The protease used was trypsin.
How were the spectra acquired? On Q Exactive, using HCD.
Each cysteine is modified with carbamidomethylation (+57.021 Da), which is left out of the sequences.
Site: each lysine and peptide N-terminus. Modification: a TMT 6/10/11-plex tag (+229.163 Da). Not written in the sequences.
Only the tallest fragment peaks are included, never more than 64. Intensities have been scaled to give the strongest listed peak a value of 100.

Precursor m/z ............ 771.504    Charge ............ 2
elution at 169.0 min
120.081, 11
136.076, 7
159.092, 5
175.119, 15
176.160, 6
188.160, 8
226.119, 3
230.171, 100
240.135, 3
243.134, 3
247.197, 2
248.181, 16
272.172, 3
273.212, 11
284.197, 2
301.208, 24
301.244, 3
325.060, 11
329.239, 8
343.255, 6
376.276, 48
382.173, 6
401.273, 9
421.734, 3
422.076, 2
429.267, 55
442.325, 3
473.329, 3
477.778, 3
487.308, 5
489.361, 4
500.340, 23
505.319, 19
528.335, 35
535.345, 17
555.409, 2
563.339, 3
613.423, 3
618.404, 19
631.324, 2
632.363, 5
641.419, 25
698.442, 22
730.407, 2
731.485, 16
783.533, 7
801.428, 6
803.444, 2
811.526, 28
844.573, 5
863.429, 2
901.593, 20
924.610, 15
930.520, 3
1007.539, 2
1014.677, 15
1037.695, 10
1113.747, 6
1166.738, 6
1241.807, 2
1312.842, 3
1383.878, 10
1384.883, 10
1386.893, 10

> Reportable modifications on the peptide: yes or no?
None.

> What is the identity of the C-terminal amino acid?
K, lysine.

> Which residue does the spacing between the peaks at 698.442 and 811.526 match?
The distance between the peaks is 113.084, which fits the residue mass of leucine or isoleucine (L/I), 113.084.

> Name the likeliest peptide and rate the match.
{"AQVLGLLLEK": "near certain, 99%"}

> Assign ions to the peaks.
376.276 y1; 505.319 y2; 618.404 y3; 731.485 y4; 844.573 y5; 901.593 y6; 1014.677 y7; 1113.747 y8; 1241.807 y9; 301.208 b1; 429.267 b2; 528.335 b3; 641.419 b4; 698.442 b5; 811.526 b6; 924.610 b7; 1037.695 b8; 1166.738 b9; 487.308 y2-H2O; 273.212 a1; 401.273 a2; 500.340 a3; 613.423 a4; 783.533 a6; 243.134 internal LE; 284.197 internal LGL; 230.171 whole tag

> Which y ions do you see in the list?
y1, y2, y3, y4, y5, y6, y7, y8 and y9.

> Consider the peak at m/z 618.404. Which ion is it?
What appears at m/z 618.404 is y3, namely the last 3 residues (LEK), charge 1+.

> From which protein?
Maestro heat-like repeat-containing protein family member 1 (MROH1, Q8NDA8), residues 1160 to 1169.

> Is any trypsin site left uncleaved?
Zero.